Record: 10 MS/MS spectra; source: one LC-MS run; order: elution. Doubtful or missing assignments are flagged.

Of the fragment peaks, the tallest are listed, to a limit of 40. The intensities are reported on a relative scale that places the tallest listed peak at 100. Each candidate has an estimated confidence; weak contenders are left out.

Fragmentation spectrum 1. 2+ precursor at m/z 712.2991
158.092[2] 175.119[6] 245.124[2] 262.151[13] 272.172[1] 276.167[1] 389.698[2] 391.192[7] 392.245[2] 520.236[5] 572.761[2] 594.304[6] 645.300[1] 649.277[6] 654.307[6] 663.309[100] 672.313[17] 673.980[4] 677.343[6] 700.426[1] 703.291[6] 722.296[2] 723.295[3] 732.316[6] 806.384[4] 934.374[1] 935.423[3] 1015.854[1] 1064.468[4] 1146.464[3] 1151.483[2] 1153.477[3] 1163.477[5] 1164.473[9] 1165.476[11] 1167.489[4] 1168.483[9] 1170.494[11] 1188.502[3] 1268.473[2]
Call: [TMTpro]-SSDT[Phospho]EEESR
Confidence: confident
PTMs: a TMTpro tag on the N-terminus and phosphorylation on T4 | Formula: C46[13C]7H88N13[15N]2O28P | Calculated mass: 1422.5836 Da | Error: +0.0 ppm | Explained intensity: 63% | Source protein: Serine/Arginine-related protein 53 (RSRC1, Q96IZ7) | Protein positions: 5-13 | Taxon: Homo sapiens | Observed mass: 1422.584 Da | Order not shown by the fragments: S2-D3
Labelled peaks:
158.092[2](y1-NH3+) 175.119[6](y1+) 245.124[2](y2-NH3+) 262.151[13](y2+) 272.172[1](?) 276.167[1](?) 389.698[2](?) 391.192[7](y3+) 392.245[2](b1+) 520.236[5](y4+) 572.761[2](?) 594.304[6](b3+) 645.300[1](?) 649.277[6](y5+) 654.307[6](?) 663.309[100](parent-H3PO4++) 672.313[17](?) 673.980[4](?) 677.343[6](b4-H3PO4+) 700.426[1](?) 703.291[6](parent-H2O++) 722.296[2](?) 723.295[3](?) 732.316[6](y6-H3PO4+) 806.384[4](b5-H3PO4+) 934.374[1](y8-H3PO4+) 935.423[3](b6-H3PO4+) 1015.854[1](?) 1064.468[4](b7-H3PO4+) 1146.464[3](?) 1151.483[2](?) 1153.477[3](?) 1163.477[5](?) 1164.473[9](?) 1165.476[11](?) 1167.489[4](?) 1168.483[9](?) 1170.494[11](?) 1188.502[3](?) 1268.473[2](?)

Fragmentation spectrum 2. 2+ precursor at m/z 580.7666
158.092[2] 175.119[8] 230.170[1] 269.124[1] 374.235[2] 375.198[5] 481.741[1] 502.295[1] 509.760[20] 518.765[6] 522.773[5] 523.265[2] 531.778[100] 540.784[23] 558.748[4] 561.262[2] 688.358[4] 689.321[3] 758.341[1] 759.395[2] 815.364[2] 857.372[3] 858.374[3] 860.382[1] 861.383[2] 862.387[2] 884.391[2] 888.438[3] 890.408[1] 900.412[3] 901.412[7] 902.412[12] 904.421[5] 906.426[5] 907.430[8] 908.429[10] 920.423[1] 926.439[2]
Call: [TMTpro]-S[Phospho]QGEAER
Confidence: probable
PTMs: a TMTpro tag on the N-terminus and phosphorylation on S1 | Formula: C37[13C]7H75N12[15N]2O20P | Calculated mass: 1159.5195 Da | Error: -0.8 ppm | Explained intensity: 50% | Source protein: Homeobox protein cut-like 1 (CUX1, P39880) | Protein positions: 1357-1363 | Taxon: Homo sapiens | Observed mass: 1159.519 Da | Order not shown by the fragments: G3-E4
Labelled peaks:
158.092[2](y1-NH3+) 175.119[8](y1+) 230.170[1](?) 269.124[1](?) 374.235[2](?) 375.198[5](y3+) 481.741[1](?) 502.295[1](b2-H3PO4+) 509.760[20](?) 518.765[6](?) 522.773[5](?) 523.265[2](?) 531.778[100](parent-H3PO4++) 540.784[23](?) 558.748[4](?) 561.262[2](y5+) 688.358[4](b4-H3PO4+) 689.321[3](y6+) 758.341[1](?) 759.395[2](b5-H3PO4+) 815.364[2](?) 857.372[3](b5+) 858.374[3](?) 860.382[1](?) 861.383[2](?) 862.387[2](?) 884.391[2](?) 888.438[3](b6-H3PO4+) 890.408[1](?) 900.412[3](?) 901.412[7](?) 902.412[12](?) 904.421[5](?) 906.426[5](?) 907.430[8](?) 908.429[10](?) 920.423[1](?) 926.439[2](?)

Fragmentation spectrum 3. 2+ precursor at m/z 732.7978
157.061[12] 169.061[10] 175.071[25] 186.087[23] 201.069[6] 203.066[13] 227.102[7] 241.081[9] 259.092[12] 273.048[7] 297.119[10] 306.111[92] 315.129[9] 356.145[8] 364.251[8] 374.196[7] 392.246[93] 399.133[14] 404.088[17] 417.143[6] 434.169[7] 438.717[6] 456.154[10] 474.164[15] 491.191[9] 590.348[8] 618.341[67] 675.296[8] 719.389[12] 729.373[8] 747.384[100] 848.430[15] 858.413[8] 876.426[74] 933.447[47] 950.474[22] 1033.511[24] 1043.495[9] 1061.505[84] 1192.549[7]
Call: [TMTpro]-SPEEEGQMS[Phospho]S
Confidence: likely
Not ruled out: [TMTpro]-SPEEEGQMSS[Phospho] (unlikely)
Source protein: Serine/arginine-rich splicing factor 8 (SRSF8, Q9BRL6) | Protein positions: 273-282 | Taxon: Homo sapiens | Observed mass: 1463.581 Da
Labelled peaks under the best match:
157.061[12](?) 169.061[10](?) 175.071[25](y2-H3PO4+) 186.087[23](int GQ) 201.069[6](?) 203.066[13](?) 227.102[7](int PE) 241.081[9](int EE-H2O) 259.092[12](int EE) 273.048[7](y2+) 297.119[10](int EGQ-H2O) 306.111[92](y3-H3PO4+) 315.129[9](int EGQ) 356.145[8](int PEE) 364.251[8](a1+) 374.196[7](?) 392.246[93](b1+) 399.133[14](?) 404.088[17](y3+) 417.143[6](?) 434.169[7](y4-H3PO4+) 438.717[6](?) 456.154[10](?) 474.164[15](?) 491.191[9](y5-H3PO4+) 590.348[8](a3+) 618.341[67](b3+) 675.296[8](?) 719.389[12](a4+) 729.373[8](b4-H2O+) 747.384[100](b4+) 848.430[15](a5+) 858.413[8](b5-H2O+) 876.426[74](b5+) 933.447[47](b6+) 950.474[22](?) 1033.511[24](a7+) 1043.495[9](b7-H2O+) 1061.505[84](b7+) 1192.549[7](b8+)

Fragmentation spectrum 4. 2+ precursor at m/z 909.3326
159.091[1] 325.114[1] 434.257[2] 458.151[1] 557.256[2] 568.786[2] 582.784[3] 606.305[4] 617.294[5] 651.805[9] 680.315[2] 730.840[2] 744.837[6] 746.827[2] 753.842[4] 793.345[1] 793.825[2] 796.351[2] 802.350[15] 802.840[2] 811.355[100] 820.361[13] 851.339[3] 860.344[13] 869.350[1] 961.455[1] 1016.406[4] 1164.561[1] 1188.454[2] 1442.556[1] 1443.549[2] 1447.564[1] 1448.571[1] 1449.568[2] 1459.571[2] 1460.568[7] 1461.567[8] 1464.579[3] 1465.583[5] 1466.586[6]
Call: [TMTpro]-EGDRESWS[Phospho]S[Phospho]GED
Confidence: probable
PTMs: a TMTpro tag on the N-terminus, phosphorylation on S8 and phosphorylation on S9 | Formula: C61[13C]7H103N17[15N]2O35P2 | Calculated mass: 1816.6515 Da | Error: -0.5 ppm | Explained intensity: 14% | Source protein: Nestin (NES, P48681) | Protein positions: 1610-1621 | Taxon: Homo sapiens | Observed mass: 1816.651 Da | Order not shown by the fragments: G2-D3, R4-W7, S8-D12
Labelled peaks:
159.091[1](W immonium) 325.114[1](?) 434.257[2](b1+) 458.151[1](?) 557.256[2](?) 568.786[2](?) 582.784[3](b7++) 606.305[4](b3+) 617.294[5](b8-H3PO4++) 651.805[9](?) 680.315[2](?) 730.840[2](?) 744.837[6](?) 746.827[2](?) 753.842[4](?) 793.345[1](?) 793.825[2](b11-H3PO4++) 796.351[2](?) 802.350[15](?) 802.840[2](?) 811.355[100](?) 820.361[13](?) 851.339[3](?) 860.344[13](parent-H3PO4++) 869.350[1](?) 961.455[1](b6-NH3+) 1016.406[4](?) 1164.561[1](b7+) 1188.454[2](?) 1442.556[1](?) 1443.549[2](?) 1447.564[1](?) 1448.571[1](?) 1449.568[2](?) 1459.571[2](?) 1460.568[7](?) 1461.567[8](?) 1464.579[3](?) 1465.583[5](?) 1466.586[6](?)

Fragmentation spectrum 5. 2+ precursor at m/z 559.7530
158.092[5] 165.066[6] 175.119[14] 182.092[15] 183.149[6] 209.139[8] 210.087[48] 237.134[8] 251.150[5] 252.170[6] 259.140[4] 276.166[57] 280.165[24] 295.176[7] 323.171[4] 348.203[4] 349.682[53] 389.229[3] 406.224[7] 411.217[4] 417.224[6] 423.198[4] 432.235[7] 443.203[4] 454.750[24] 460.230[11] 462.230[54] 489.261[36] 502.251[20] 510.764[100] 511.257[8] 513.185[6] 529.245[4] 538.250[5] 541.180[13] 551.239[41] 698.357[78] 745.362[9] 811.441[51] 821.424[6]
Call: unassigned
Observed mass: 1117.491 Da

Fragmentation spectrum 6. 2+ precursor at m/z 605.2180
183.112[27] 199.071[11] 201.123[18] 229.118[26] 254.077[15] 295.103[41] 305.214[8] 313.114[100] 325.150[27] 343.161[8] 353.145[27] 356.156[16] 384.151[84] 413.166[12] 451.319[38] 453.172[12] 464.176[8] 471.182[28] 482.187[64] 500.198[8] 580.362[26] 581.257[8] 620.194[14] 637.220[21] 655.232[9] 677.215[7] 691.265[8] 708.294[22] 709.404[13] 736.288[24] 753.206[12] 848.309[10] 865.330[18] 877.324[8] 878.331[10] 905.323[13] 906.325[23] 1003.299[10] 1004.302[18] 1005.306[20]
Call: no reliable match
Observed mass: 1208.421 Da

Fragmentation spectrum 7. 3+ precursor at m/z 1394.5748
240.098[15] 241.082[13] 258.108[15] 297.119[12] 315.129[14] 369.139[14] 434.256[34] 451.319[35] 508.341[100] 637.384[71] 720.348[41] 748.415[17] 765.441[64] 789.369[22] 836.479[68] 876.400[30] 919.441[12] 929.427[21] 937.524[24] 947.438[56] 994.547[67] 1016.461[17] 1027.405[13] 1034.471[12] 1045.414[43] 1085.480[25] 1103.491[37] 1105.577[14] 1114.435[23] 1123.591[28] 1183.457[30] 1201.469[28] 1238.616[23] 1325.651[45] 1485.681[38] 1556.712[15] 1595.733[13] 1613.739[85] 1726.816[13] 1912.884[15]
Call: [TMTpro]-EGGGDS[Phospho]SASS[Phospho]PTEEEQEQGEIGAC[Carbamidomethyl]SDEGTAQEGK[TMTpro]
Confidence: likely
Not ruled out: [TMTpro]-EGGGDSS[Phospho]ASS[Phospho]PTEEEQEQGEIGAC[Carbamidomethyl]SDEGTAQEGK[TMTpro] (unlikely)
Source protein: MARCKS-related protein (MARCKSL1, P49006) | Protein positions: 111-144 | Taxon: Homo sapiens | Observed mass: 4180.703 Da
Labelled peaks under the best match:
240.098[15](int EQ-H2O) 241.082[13](?) 258.108[15](int EQ) 297.119[12](int EQG-H2O) 315.129[14](int EQG) 369.139[14](?) 434.256[34](b1+) 451.319[35](y1+) 508.341[100](y2+) 637.384[71](y3+) 720.348[41](b5+) 748.415[17](y4-NH3+) 765.441[64](y4+) 789.369[22](b6-H3PO4+) 836.479[68](y5+) 876.400[30](b7-H3PO4+) 919.441[12](?) 929.427[21](?) 937.524[24](y6+) 947.438[56](b8-H3PO4+) 994.547[67](y7+) 1016.461[17](?) 1027.405[13](b8-H2O+) 1034.471[12](b9-H3PO4+) 1045.414[43](b8+) 1085.480[25](?) 1103.491[37](?) 1105.577[14](y8-H2O+) 1114.435[23](b9-H2O+) 1123.591[28](y8+) 1183.457[30](?) 1201.469[28](b10-H3PO4+) 1238.616[23](y9+) 1325.651[45](y10+) 1485.681[38](y11+) 1556.712[15](y12+) 1595.733[13](y13-H2O+) 1613.739[85](y13+) 1726.816[13](y14+) 1912.884[15](y16+)

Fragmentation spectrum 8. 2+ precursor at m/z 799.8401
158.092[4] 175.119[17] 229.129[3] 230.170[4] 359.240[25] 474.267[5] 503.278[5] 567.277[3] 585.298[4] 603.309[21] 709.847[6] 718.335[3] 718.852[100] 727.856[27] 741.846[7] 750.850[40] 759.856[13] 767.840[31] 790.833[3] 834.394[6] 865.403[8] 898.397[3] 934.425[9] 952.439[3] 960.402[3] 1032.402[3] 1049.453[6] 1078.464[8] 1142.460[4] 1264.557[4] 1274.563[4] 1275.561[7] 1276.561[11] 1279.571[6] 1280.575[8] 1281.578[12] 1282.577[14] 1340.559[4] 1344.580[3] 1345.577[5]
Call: unidentified
Observed mass: 1597.666 Da

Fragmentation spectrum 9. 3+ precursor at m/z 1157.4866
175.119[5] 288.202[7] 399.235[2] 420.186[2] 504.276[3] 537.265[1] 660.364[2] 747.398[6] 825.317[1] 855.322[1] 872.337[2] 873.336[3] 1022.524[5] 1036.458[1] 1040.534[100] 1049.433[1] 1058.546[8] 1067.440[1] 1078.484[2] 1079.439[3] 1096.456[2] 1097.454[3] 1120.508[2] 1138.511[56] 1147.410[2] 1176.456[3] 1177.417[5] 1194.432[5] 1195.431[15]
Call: no peptide assigned
Observed mass: 3469.438 Da

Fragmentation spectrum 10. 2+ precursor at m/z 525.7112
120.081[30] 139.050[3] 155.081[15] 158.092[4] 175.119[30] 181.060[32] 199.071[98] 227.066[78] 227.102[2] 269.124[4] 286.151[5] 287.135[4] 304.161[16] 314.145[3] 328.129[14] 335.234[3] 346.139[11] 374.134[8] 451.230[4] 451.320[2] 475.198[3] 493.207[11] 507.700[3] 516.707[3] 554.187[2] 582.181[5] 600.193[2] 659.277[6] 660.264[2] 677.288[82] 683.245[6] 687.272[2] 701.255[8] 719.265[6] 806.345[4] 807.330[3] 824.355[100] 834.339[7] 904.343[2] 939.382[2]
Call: unidentified
Observed mass: 1049.408 Da

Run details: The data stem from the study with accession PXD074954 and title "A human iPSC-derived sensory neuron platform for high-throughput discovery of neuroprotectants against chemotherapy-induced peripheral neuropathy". The sample comes from Homo sapiens. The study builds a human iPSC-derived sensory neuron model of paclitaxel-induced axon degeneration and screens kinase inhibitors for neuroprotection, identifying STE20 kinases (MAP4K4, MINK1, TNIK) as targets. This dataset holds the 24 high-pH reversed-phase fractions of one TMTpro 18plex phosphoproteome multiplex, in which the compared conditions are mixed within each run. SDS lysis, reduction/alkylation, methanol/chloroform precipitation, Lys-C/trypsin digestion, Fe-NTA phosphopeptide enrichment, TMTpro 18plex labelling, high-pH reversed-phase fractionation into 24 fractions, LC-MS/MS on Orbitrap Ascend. Experimental condition: run type: fraction series; extract: Fe-NTA phosphopeptide enrichment; fraction: 5. Cleavage enzyme: trypsin. Setup: Orbitrap Ascend, HCD.